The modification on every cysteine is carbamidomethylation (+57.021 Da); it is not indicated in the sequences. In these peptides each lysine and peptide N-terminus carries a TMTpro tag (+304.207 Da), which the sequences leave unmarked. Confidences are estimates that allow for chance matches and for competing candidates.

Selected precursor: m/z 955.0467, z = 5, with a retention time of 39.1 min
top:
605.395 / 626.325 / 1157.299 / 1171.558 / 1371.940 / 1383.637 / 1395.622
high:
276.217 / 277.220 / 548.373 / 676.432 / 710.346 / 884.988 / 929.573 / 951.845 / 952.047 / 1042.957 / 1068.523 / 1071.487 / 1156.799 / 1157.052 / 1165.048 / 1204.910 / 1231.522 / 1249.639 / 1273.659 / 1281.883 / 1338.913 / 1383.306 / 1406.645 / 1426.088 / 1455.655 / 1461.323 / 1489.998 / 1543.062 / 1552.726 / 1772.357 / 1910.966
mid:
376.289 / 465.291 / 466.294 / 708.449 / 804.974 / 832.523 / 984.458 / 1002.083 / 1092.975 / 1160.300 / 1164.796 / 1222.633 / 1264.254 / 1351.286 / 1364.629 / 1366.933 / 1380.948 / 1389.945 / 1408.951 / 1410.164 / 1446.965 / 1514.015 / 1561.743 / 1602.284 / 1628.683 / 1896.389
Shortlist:
1) SGCTPCSCDPQGAVRDDCEQM[+15.9949]TGLCSCKPGVAGPK (0.90)
Error: +1.9 ppm | Share of listed intensity explained: 27% | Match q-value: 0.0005 | From protein: Agrin (AGRN, O00468) | Residues: 842-876 | Protein's organism: Homo sapiens | Precursor neutral mass: 4770.197 Da | Stretches of unproven order: S1-G2, P5-C6, D9-G12, A13-D17, E19-L24, S26-K28, G30-V31, P34-K35
Fragment ions:
y3: 605.395
c3: 626.325
y4: 676.432
y7: 929.573
y11²⁺: 884.988
c8: 1231.522
y2: 548.373
b4: 710.346
c7: 1071.487
c6: 984.458
y10²⁺: 804.974
c2: 466.294
y17²⁺: 1222.633
y7²⁺: 465.291
c17²⁺: 1092.975
c12: 1628.683
y6: 832.523

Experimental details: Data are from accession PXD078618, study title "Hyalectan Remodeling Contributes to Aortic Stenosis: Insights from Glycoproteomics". The sample was prepared from Homo sapiens. Guanidine HCl extracts of valve leaflets; reduction, alkylation, trypsin/LysC digestion, C18 cleanup, TMTpro 16plex labelling, HILIC-Z glycopeptide enrichment into 16 fractions; nanoLC C18 on Orbitrap Ascend with HCD-alt-EThcD. Recorded for this sample: material: aortic valve leaflet; extract: guanidine HCl extract, glycopeptide enriched (HILIC-Z); multiplexed groups: control valve, noncalcified and calcified regions of diseased valve, pooled reference. Proteolysis was carried out with trypsin. Recorded with EThcD fragmentation (instrument: Orbitrap Ascend).